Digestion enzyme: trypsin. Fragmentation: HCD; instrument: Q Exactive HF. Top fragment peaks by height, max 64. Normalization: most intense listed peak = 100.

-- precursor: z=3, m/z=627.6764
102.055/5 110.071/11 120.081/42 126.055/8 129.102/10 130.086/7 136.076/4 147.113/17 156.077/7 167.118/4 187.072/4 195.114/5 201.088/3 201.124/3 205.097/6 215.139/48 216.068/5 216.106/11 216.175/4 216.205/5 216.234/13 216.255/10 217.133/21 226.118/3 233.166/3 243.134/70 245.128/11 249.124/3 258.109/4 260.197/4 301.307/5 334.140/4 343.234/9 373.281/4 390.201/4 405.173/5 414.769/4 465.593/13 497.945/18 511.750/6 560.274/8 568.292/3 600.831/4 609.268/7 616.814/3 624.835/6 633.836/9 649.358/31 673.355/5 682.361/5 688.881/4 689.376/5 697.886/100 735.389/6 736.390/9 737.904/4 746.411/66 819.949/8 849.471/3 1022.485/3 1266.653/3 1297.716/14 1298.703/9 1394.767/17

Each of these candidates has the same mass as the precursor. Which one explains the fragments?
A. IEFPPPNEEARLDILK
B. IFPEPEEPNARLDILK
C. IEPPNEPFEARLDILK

A = IEFPPPNEEARLDILK.

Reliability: confident, 99%
Assigned peaks: imm(E) 102.055 | imm(F) 120.081 | y1-H2O 129.102 | y1-NH3 130.086 | y1 147.113 | internal-PP-CO 167.118 | internal-PP 195.114 | internal-EA 201.088 | a2 215.139 | internal-FP-CO 217.133 | b2 243.134 | internal-FP 245.128 | y2 260.197 | y3 373.281 | b3 390.201 | y7++ 414.769 | y13+++ 497.945 | y10++ 600.831 | y11++ 649.358 | y12-H2O++ 688.881 | y12-NH3++ 689.376 | y12++ 697.886 | y13-NH3++ 737.904 | y13++ 746.411 | y14++ 819.949 | y11 1297.716 | y12 1394.767